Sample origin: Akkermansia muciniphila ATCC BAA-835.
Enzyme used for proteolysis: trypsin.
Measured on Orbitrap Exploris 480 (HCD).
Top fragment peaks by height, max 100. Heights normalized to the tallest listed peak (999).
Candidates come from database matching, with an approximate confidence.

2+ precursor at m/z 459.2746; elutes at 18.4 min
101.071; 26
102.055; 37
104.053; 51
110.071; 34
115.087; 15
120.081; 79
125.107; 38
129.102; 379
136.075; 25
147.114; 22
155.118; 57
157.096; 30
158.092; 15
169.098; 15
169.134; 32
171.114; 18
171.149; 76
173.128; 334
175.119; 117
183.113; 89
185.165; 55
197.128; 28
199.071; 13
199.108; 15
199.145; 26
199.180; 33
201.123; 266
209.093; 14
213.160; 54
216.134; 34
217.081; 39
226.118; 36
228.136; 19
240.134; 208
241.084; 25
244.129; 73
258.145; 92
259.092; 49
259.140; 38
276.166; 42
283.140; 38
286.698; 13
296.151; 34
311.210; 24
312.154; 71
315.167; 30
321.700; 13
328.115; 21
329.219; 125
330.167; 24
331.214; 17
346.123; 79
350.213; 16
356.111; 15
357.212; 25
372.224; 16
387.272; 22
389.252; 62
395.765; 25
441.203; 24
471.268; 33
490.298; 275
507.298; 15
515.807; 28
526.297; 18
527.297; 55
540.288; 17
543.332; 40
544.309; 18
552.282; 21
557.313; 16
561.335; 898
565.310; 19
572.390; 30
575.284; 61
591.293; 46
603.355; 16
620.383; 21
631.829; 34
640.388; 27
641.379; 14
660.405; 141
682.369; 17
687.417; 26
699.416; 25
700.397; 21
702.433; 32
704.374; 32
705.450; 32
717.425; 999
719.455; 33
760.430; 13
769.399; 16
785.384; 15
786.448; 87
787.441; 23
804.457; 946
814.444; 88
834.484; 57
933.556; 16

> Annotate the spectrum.
ion	m/z
internal GV-CO	129.10
internal GV	157.10
y1-NH3	158.09
internal VA	171.11
a2	173.13
y1	175.12
b2-H2O	183.11
b2	201.12
internal SGV-H2O	226.12
internal GVA	228.14
b3-H2O	240.13
internal SGV	244.13
b3	258.15
y2-NH3	259.14
y2	276.17
internal SGVA	315.17
y6-H2O++	321.70
a4	329.22
y7-H2O++	350.21
b4	357.21
y3-NH3	372.22
y3	389.25
y4	490.30
y5-NH3	544.31
y5	561.34
y6	660.41
y7-H2O	699.42
y7-NH3	700.40
y7	717.43
y8-H2O	786.45
y8	804.46

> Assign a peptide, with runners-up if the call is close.
LSGVATLTR
Estimated confidence: 0.99
Could also be: nothing close